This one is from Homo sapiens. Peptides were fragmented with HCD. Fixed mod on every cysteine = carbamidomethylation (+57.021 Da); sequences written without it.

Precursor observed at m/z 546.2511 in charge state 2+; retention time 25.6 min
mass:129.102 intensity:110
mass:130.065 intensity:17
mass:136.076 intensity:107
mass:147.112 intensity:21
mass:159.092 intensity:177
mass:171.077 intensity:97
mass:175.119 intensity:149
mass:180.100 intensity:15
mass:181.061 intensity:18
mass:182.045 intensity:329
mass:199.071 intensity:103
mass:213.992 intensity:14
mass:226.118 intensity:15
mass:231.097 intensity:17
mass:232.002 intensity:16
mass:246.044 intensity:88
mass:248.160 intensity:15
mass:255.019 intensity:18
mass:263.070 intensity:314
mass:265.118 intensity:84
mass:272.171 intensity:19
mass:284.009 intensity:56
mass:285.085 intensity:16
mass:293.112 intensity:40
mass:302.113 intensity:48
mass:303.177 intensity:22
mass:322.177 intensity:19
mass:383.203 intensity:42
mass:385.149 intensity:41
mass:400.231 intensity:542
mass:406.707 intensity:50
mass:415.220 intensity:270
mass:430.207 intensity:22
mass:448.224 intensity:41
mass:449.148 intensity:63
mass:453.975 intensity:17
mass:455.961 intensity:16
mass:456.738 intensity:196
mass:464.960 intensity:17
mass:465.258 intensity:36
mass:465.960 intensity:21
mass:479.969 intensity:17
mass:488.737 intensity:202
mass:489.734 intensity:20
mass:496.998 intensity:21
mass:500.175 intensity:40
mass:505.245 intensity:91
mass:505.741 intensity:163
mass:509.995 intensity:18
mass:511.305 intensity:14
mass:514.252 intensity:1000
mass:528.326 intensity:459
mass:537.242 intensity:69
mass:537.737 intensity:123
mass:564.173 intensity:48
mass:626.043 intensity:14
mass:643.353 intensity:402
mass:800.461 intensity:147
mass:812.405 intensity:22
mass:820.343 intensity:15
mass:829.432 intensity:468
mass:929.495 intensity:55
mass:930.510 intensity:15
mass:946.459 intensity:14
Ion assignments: 175.119 (y_1+ +R), 303.177 (y_2+ +Q), 400.231 (y_3+ +P), 528.326 (y_4+ +K), 643.353 (y_5+ +D), 322.177 (y_5++), 829.432 (y_6+ +W), 415.220 (y_6++), 488.737 (y_7++ +M(ox)), 263.070 (b_2+ +DM(ox)), 449.148 (b_3+ +W), 564.173 (b_4+ +D), 383.203 (y_3-NH3+), 812.405 (y_6-NH3+), 406.707 (y_6-NH3++), 456.738 (y_7-CH4SO++), 199.071 (b_2-CH4SO+), 385.149 (b_3-CH4SO+), 500.175 (b_4-CH4SO+), 514.252 (p-CH4SO++), 537.242 (p-H2O++), 537.737 (p-NH3++), 226.118 (internal PQ), 302.113 (internal WD), 430.207 (internal WDK), 159.092 (W immonium)
Peptide: DM(ox)WDKPQR - near certain, 99%
Modifications: oxidation on M2; Elemental formula: C46H70N14O15S; Theoretical neutral mass: 1090.4866 Da; Cleavages seen: 7 of 7; Protein match: Melanoma-associated antigen E2 (MAGEE2, Q8TD90); Residues: 207-214; Protein's organism: Homo sapiens; Measured neutral mass: 1090.488 Da; Order not fixed by the main ion series: none